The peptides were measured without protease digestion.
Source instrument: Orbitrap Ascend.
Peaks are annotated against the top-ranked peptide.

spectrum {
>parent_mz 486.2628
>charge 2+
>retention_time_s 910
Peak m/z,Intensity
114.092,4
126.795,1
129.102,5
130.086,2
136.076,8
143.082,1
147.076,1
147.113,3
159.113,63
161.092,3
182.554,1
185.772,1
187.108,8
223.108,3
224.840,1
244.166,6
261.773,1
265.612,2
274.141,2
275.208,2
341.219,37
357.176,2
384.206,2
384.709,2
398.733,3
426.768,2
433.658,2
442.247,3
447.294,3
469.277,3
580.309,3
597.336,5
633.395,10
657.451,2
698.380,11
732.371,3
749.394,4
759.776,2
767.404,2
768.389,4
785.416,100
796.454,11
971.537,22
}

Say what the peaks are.
  129.102 y(1)-H2O
  130.086 y(1)-NH3
  147.113 y(1)
  159.113 a(2)
  187.108 b(2)
  244.166 y(2)
  274.141 b(3)
  341.219 y(3)
  357.176 b(4)-H2O
  384.206 y(7)-H2O^2+
  469.277 y(4)
  580.309 y(5)-NH3
  597.336 y(5)
  698.380 y(6)
  767.404 y(7)-H2O
  768.389 y(7)-NH3
  785.416 y(7)

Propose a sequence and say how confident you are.
SVSTQQPPK
Confidence: near certain
Close rivals: -

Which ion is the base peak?
The peak at m/z 785.416 comes from y(7), that is, the last 7 residues (STQQPPK), charge 1+.

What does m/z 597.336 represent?
The signal at m/z 597.336 corresponds to y(5), namely the last 5 residues (QQPPK), charge 1+.

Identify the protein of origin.
Lipoma-preferred partner (LPP, Q93052), residues 35 to 43.

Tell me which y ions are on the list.
y1, y2, y3, y4, y5, y6 and y7.